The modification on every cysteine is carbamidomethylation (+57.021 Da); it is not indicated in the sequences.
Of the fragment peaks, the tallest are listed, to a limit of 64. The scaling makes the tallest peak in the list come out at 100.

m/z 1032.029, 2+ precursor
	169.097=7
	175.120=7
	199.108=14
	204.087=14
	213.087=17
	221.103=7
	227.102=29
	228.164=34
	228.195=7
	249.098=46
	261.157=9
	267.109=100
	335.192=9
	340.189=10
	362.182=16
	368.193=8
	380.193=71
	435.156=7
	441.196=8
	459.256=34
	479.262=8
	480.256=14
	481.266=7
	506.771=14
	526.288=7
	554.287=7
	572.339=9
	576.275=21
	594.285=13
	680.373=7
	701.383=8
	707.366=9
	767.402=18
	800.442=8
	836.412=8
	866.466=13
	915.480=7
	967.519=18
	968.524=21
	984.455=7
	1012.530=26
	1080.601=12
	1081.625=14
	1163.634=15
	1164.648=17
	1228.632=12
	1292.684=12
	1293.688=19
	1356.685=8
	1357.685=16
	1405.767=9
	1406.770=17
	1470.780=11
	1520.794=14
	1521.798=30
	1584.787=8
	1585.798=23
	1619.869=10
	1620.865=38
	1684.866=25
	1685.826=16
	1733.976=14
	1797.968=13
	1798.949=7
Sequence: EHIVDLEM[Oxidation]LTVSSIGTFR
Certainty: 0.99
Monoisotopic mass: 2062.0405 Da
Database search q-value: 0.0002
Protein: EGF-containing fibulin-like extracellular matrix protein 1 (EFEMP1, Q12805)
Protein positions: 460-477
Observed mass: 2062.043 Da
Explained peaks: 175.120 = y1 +R, 480.256 = y4 +GTF, 680.373 = y6 +SI, 767.402 = y7 +S, 866.466 = y8 +V, 967.519 = y9 +T, 1080.601 = y10 +L, 1356.685 = y12 +EM[Oxidation], 1584.787 = y14 +DL, 267.109 = b2 +EH, 380.193 = b3 +I, 479.262 = b4 +V, 594.285 = b5 +D, 707.366 = b6 +L, 836.412 = b7 +E, 1163.634 = y11-CH4SO, 1292.684 = y12-CH4SO, 1405.767 = y13-CH4SO, 1520.794 = y14-CH4SO, 1619.869 = y15-CH4SO, 249.098 = b2-H2O, 362.182 = b3-H2O, 576.275 = b5-H2O, 968.524 = y9 M+1

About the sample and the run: This one is from Homo sapiens. The protease here was trypsin. Peptides were fragmented with HCD.